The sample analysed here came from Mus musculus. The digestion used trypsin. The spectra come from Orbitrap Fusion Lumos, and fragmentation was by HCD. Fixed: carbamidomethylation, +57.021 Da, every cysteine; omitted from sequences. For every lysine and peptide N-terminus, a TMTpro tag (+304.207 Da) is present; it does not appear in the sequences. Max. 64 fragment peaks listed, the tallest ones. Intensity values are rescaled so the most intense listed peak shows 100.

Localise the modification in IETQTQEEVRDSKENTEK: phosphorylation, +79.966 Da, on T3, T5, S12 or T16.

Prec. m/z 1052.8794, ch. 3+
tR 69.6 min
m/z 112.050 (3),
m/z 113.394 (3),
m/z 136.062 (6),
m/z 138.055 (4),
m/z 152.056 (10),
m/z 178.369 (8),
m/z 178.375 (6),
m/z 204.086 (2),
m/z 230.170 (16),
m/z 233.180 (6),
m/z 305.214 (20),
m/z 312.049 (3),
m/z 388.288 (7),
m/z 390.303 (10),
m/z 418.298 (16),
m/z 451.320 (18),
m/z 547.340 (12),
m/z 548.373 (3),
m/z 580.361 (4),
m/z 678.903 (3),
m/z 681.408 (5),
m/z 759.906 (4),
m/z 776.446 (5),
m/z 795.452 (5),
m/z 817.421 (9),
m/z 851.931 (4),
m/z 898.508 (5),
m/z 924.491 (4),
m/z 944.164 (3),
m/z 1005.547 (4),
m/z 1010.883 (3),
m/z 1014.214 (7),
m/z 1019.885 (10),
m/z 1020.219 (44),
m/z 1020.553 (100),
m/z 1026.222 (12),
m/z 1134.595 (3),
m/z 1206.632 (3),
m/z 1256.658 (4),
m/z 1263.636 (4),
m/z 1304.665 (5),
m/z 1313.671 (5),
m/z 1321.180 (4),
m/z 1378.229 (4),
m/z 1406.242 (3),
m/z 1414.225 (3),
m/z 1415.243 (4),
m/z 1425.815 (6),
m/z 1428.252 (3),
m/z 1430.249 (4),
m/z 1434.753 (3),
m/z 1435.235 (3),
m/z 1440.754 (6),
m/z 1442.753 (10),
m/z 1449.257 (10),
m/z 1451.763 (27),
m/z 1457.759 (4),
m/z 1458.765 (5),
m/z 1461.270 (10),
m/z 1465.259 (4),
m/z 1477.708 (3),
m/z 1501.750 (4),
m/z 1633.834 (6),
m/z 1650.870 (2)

S12 accounts for y3 at 681.408, y4 at 795.452 and y5 at 924.491, which T16 cannot do. On the basis of b10^2+ at 759.906, b11^2+ at 817.421 and b11 at 1633.834, the site that fits is S12, not T5. S12, not T3, is consistent with b4 at 776.446, b11^2+ at 817.421 and b11 at 1633.834. The modification is located at S12, i.e. IETQTQEEVRDS(+79.97)KENTEK.

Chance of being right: 99%
Ions assigned: 305.21 (intact tag) | 390.30 (a1) | 418.30 (b1) | 451.32 (y1) | 547.34 (b2) | 580.36 (y2) | 678.90 (y6^2+) | 681.41 (y3) | 759.91 (b10^2+) | 776.45 (b4) | 795.45 (y4) | 817.42 (b11^2+) | 851.93 (b12-98^2+) | 898.51 (y10-98^2+) | 924.49 (y5) | 1005.55 (b6) | 1020.22 (prec-98^3+) | 1020.55 (prec-98^3+ isotope) | 1134.60 (b7) | 1256.66 (y16-98^2+) | 1263.64 (b8) | 1304.67 (b17-98^2+) | 1321.18 (y17-98^2+) | 1425.82 (y7-98) | 1633.83 (b11)